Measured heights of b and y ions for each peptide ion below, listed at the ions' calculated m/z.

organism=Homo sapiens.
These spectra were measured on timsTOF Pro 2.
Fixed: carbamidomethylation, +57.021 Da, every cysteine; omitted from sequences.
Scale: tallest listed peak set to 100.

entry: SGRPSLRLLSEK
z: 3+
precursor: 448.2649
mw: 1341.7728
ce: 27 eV
MZ: [276.155,301.162,363.187,377.720,434.262,476.271,485.247,490.804,521.816,534.320,589.356,598.331,598.841,858.541,945.573,1042.625,1067.632]
abundance: [29,15,18,50,26,29,45,34,100,59,29,32,61,27,22,18,14]
annotation: ["y2","b3","y3","b7^2","b8^2","y4","b5","b9^2","y9^2","b10^2","y5","b6","b11^2","y7","y8","y9","b10"]

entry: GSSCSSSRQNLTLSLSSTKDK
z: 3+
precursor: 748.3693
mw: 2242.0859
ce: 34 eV
MZ: [433.235,489.777,633.281,689.823,833.397,865.463,978.547,1265.554,1378.638]
abundance: [100,53,34,33,34,10,43,57,31]
annotation: ["y8^2","y9^2","b12^2","b13^2","b16^2","y8","y9","b12","b13"]

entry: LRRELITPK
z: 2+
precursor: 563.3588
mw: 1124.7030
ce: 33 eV
MZ: [244.166,426.294,555.336,571.381,668.420,700.424,781.504,856.525]
abundance: [72,100,83,65,34,43,68,61]
annotation: ["y2","b3","b4","y5","b5","y6","b6","y7"]

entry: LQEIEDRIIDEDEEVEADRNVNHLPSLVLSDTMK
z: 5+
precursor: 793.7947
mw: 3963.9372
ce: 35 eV
MZ: [242.150,371.193,545.794,613.325,777.421,793.412,993.529,997.531,1090.581]
abundance: [47,73,85,39,32,100,56,57,57]
annotation: ["b2","b3","y10^2","b10^2","y14^2","y7","y9","b8","y10"]

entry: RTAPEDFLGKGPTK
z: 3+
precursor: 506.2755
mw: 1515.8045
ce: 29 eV
MZ: [213.627,248.160,258.156,329.193,345.213,350.721,402.235,409.196,424.255,481.769,530.330,555.289,586.807,587.351,594.817,630.335,635.333,670.315,685.857,700.435,817.384,847.504,930.468,962.531,987.489,1091.573,1115.584]
abundance: [30,33,32,41,24,43,50,33,48,27,24,20,39,100,31,24,26,90,35,40,83,39,23,10,14,10,15]
annotation: ["b4^2","y2","b2","b3","y3","y7^2","y4","b7^2","y8^2","y9^2","y5","b5","b11^2","y6","y11^2","y12^2","b12^2","b6","b13^2","y7","b7","y8","b8","y9","b9","y10","b10"]

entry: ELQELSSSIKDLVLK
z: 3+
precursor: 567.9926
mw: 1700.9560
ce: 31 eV
MZ: [260.197,371.193,472.349,500.235,501.813,545.329,587.376,601.871,666.393,672.356,715.471,721.891,730.422,778.432,828.555,915.587,1002.619,1089.651,1202.735]
abundance: [27,30,23,34,59,35,20,100,73,58,48,39,78,18,28,47,45,18,18]
annotation: ["y2","b3","y4","b4","y9^2","y10^2","y5","y11^2","y12^2","b12^2","y6","b13^2","y13^2","b14^2","y7","y8","y9","y10","y11"]

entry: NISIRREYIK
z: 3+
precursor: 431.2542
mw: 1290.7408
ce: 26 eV
MZ: [260.197,423.260,516.783,532.814,573.325,589.356,740.453,869.495]
abundance: [33,46,92,100,61,88,41,62]
annotation: ["y2","y3","b8^2","y8^2","b9^2","y9^2","b6","b7"]

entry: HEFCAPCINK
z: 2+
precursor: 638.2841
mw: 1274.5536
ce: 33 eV
MZ: [267.109,374.240,414.177,574.208,631.323,645.245,702.360,742.298,862.391,902.328,1009.459,1015.412,1129.455,1138.502]
abundance: [27,72,69,95,100,83,36,48,40,49,59,41,60,59]
annotation: ["b2","y3","b3","b4","y5","b5","y6","b6","y7","b7","y8","b8","b9","y9"]

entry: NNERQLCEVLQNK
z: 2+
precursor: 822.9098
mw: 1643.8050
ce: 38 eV
MZ: [502.298,601.367,755.379,915.410,1003.524,1143.521,1256.605,1384.664]
abundance: [100,55,53,44,59,8,77,76]
annotation: ["y4","y5","b6","b7","y8","b9","b10","b11"]